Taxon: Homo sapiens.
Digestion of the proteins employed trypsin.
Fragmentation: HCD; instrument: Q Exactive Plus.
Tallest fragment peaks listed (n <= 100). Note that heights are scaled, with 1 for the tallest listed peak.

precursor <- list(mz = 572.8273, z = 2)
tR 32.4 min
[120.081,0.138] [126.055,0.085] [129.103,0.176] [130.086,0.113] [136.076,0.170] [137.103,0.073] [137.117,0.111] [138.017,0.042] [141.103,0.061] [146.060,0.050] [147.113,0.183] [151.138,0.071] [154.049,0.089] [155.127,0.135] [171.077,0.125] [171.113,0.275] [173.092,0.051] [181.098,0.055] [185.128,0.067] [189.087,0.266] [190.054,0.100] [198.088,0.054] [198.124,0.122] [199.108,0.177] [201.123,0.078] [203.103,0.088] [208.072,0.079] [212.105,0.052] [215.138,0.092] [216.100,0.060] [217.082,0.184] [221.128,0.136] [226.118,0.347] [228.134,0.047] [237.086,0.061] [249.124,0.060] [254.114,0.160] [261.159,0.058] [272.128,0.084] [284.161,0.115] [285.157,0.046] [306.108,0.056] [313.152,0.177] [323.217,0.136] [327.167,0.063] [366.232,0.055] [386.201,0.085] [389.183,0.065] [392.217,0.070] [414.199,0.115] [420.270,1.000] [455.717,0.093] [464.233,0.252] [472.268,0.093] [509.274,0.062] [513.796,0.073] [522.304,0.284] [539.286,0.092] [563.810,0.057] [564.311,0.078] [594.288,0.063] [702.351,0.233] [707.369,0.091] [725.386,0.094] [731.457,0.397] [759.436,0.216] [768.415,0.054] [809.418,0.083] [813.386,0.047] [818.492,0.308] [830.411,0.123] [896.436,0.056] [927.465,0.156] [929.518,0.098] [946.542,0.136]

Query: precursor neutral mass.
It is 1143.640 Da, since (m/z − 1.00728) × 2 gives that value.

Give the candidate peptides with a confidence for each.
TPQSPTLPPAK(+8)
Confidence in the match: high, 99%

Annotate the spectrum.
y1+ = 155.127; y3+ = 323.217; y4+ = 420.270; y7+ = 731.457; y7++ = 366.232; y8+ = 818.492; y9+ = 946.542; y10++ = 522.304; b2+ = 199.108; b3+ = 327.167; b4+ = 414.199; b7+ = 725.386; y1-H2O+ = 137.117; y9-NH3+ = 929.518; y10-NH3++ = 513.796; b2-H2O+ = 181.098; b6-H2O+ = 594.288; b7-H2O+ = 707.369; a2+ = 171.113; parent-NH3++ = 564.311; internal PQS = 313.152